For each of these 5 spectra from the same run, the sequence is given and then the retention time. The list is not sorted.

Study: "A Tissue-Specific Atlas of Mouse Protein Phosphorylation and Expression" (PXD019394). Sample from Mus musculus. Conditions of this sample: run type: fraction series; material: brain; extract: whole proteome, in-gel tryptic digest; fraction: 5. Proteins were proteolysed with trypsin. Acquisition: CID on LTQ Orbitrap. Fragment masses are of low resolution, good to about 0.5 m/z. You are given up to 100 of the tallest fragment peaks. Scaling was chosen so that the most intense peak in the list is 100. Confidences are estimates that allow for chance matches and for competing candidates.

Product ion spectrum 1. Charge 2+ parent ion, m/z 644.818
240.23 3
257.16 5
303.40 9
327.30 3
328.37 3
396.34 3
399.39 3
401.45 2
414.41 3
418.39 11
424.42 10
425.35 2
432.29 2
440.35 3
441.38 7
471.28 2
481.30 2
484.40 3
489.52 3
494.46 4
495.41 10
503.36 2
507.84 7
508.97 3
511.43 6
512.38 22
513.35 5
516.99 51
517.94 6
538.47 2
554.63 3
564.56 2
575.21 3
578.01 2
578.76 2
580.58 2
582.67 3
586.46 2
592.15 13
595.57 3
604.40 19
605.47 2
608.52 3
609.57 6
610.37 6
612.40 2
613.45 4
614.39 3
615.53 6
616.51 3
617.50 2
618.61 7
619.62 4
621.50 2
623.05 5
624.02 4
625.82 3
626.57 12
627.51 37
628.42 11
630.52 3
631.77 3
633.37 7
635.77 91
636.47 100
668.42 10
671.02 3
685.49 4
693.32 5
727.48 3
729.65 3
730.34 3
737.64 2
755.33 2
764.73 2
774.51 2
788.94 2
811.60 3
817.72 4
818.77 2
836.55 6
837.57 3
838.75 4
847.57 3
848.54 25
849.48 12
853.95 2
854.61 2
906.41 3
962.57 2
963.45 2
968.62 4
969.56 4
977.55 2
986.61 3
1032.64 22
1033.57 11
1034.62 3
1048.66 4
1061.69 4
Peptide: QQPSPFSVDQR
Chance of being right: 0.99
Labelled peaks:
ion	m/z
b_2-NH3	240.23
b_2	257.16
y_2	303.40
y_3	418.39
b_4-NH3	424.42
b_4-NH3 M+1	425.35
b_4	441.38
y_9++	516.99
b_5	538.47
y_5	604.40
y_5 M+1	605.47
prec-H2O++	635.77
b_6-NH3	668.42
b_6	685.49
y_7	848.54
y_7 M+1	849.48
b_8-NH3	854.61
b_9-H2O	968.62
b_9	986.61
y_9	1032.64
y_9 M+1	1033.57
RT: 37.5 min

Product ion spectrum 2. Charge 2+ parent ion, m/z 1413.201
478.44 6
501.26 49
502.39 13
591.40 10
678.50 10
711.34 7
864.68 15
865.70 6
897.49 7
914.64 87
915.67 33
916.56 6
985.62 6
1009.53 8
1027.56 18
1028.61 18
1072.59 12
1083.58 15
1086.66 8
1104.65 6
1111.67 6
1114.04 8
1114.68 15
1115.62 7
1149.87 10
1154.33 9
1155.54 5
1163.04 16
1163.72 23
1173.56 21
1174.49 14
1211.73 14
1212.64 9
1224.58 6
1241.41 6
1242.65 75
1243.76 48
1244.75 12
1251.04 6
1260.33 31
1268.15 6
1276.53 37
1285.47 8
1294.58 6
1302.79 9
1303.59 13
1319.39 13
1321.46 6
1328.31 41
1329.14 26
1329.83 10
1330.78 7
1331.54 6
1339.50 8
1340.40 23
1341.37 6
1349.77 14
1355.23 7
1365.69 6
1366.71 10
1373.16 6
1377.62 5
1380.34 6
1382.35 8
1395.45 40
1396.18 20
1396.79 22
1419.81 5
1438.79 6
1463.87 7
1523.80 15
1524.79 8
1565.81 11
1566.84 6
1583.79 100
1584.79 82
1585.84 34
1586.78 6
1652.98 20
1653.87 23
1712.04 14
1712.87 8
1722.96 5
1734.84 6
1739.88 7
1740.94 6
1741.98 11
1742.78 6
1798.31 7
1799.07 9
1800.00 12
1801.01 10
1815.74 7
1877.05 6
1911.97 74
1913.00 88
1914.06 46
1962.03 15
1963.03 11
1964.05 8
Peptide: LGHGLLSGEYSKPALESGDGEQVPEQK
Chance of being right: 0.99
Labelled peaks:
ion	m/z
b_5	478.44
y_4	501.26
y_4 M+1	502.39
b_6	591.40
b_7	678.50
y_6-NH3	711.34
b_9	864.68
b_9 M+1	865.70
y_8-NH3	897.49
y_8	914.64
y_8 M+1	915.67
b_10-H2O	1009.53
b_10	1027.56
b_11	1114.68
b_11 M+1	1115.62
y_11	1173.56
y_11 M+1	1174.49
b_24++	1211.73
b_12-H2O	1224.58
b_12	1242.65
b_12 M+1	1243.76
y_12	1302.79
y_25-H2O++	1319.39
y_25++	1328.31
b_26++	1340.40
b_15	1523.80
b_15 M+1	1524.79
y_15-H2O	1565.81
y_15	1583.79
y_15 M+1	1584.79
b_16	1652.98
b_16 M+1	1653.87
b_17-NH3	1722.96
b_17	1739.88
b_17 M+1	1740.94
y_17	1799.07
y_17 M+1	1800.00
b_19	1911.97
b_19 M+1	1913.00
y_18	1962.03
y_18 M+1	1963.03
RT: 45.4 min

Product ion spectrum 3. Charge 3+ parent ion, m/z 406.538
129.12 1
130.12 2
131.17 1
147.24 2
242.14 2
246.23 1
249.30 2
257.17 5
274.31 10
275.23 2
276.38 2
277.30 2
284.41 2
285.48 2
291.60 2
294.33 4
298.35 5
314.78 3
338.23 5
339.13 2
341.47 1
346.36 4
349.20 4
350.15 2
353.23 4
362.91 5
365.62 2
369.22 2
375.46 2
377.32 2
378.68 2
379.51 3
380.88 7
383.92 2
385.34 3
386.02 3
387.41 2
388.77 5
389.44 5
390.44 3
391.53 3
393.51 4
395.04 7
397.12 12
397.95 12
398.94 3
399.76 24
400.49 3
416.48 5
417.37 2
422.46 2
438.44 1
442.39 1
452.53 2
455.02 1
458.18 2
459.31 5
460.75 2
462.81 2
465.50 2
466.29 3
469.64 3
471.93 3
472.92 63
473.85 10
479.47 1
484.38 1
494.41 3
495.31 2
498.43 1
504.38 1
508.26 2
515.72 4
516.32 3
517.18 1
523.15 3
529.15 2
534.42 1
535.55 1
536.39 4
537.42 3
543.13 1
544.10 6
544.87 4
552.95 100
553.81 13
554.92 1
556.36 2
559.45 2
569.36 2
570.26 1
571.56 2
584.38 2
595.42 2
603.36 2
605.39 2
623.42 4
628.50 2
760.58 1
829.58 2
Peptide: IC[Carbamidomethyl]LAHEFAEK
Chance of being right: 0.99
Labelled peaks:
ion	m/z
b_2	274.31
y_6++	380.88
y_8++	472.92
y_4	494.41
y_9++	552.95
b_5	595.42
y_5	623.42
RT: 38.6 min

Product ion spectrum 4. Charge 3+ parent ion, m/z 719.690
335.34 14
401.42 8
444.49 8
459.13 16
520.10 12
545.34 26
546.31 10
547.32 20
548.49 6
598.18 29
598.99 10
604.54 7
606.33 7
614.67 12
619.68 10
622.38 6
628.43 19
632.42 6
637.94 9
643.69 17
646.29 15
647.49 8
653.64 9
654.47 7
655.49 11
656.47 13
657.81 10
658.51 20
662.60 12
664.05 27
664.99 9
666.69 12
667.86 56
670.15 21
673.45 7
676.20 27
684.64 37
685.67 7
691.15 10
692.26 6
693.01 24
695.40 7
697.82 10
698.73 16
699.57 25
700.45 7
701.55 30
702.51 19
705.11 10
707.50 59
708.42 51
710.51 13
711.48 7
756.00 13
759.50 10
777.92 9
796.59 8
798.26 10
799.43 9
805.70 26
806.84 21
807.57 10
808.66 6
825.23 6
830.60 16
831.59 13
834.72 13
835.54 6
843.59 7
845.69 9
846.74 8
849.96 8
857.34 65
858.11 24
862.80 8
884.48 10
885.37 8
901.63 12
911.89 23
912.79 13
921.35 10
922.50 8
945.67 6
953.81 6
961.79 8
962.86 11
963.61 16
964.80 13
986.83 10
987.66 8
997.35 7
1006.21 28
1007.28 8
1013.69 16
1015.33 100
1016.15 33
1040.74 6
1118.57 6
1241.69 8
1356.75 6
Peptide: KGGFTLTEEYDDKQPLTSK
Chance of being right: 0.90
Labelled peaks:
ion	m/z
y_3	335.34
y_7++	401.42
y_5	545.34
y_5 M+1	546.31
y_10++	598.18
b_6	604.54
y_11++	662.60
y_6	673.45
y_15++	884.48
b_16++	911.89
b_17++	962.86
b_9	963.61
y_17++	986.83
b_18++ or y_18-H2O++	1006.21
y_18++	1015.33
b_11	1241.69
b_12	1356.75
RT: 43.9 min

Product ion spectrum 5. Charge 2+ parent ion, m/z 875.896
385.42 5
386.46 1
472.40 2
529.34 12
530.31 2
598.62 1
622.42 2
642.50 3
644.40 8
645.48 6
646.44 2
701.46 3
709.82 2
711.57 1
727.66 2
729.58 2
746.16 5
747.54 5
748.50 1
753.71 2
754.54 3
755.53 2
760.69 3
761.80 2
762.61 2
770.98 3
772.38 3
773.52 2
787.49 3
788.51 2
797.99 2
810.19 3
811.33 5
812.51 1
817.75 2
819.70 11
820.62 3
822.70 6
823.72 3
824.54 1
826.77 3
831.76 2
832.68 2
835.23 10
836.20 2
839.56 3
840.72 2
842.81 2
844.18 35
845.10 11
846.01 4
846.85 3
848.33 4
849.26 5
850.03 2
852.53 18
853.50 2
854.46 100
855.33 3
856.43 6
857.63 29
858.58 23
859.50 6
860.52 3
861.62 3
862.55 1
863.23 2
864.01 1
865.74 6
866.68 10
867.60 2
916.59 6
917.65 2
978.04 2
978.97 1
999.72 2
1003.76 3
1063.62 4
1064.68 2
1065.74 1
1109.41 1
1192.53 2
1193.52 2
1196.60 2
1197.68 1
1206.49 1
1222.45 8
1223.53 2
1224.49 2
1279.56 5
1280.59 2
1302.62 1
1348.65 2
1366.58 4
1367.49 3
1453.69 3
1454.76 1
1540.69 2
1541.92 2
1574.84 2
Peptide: LPSSSSEM[Oxidation]GSQDGSPLR
Chance of being right: 0.99
Labelled peaks:
ion	m/z
y_5	529.34
y_5 M+1	530.31
y_6	644.40
y_15++	770.98
y_7	772.38
y_16++	819.70
b_8	835.23
b_8 M+1	836.20
prec-H2O++	866.68
y_9	916.59
y_9 M+1	917.65
y_10	1063.62
y_10 M+1	1064.68
b_12	1222.45
b_12 M+1	1223.53
y_14	1453.69
y_14 M+1	1454.76
y_15	1540.69
RT: 31.5 min